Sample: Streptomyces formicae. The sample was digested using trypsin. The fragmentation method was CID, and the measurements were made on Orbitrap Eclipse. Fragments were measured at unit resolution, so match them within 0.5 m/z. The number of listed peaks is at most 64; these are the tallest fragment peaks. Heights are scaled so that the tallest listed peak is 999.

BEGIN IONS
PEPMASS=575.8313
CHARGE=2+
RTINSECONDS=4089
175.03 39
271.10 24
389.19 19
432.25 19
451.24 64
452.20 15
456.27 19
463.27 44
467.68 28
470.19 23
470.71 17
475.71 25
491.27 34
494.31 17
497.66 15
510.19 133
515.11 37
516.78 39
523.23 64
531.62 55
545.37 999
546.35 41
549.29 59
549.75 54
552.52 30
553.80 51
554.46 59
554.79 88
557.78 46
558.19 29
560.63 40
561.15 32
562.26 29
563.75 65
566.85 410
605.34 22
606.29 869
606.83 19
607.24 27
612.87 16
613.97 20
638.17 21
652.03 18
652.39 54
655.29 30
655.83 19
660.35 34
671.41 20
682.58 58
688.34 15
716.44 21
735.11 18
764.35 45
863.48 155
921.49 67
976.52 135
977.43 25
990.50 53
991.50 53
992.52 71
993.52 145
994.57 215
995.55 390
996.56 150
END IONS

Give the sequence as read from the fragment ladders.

The precursor ion (m/z 575.8313, charge 2+) has a neutral mass of 1149.648 Da.

y-ion ladder, read starting at the C-terminus, from H2O plus a proton (19.018):
y1 175.03: +156.01 = R
y(n) 545.37: +370.34 = an unresolved gap
y(n) 660.35: +114.98 = D
Subtract the last y ion from the whole peptide (MH+): 490.31 = W with the terminal +304.21

Start at 1.007 (a proton) and follow the b series from the N-terminus:
b1 491.27: +490.26 = W with the terminal +304.21
b2 606.29: +115.02 = D
b4 764.35: +158.06 = a mass that would fit A + S, or G + T
b5 863.48: +99.13 = V
b6 976.52: +113.04 = L/I
Delta mass, final b ion to full peptide (MH+ minus water): 156.12 = R

Partial sequence: [TMTpro]-WD(158.06 Da)VLR. Mass does not tell L from I, so L stands for either.

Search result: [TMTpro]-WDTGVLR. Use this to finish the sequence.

158.06: TG, 158.069 by calculation
Its calculated mass is 1149.647 Da, and the precursor gives 1149.648.

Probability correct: 95%
Ion assignments: {"y1 +R": 175.03, "y5": 545.37, "y6 +D": 660.35, "b1 +[TMTpro]-W": 491.27, "b2 +D": 606.29, "b4 +TG": 764.35, "b5 +V": 863.48, "b6 +L": 976.52, "y2-NH3": 271.10, "a1": 463.27, "precursor-H2O^2": 566.85, "y5 M+1": 546.35, "b6 M+1": 977.43}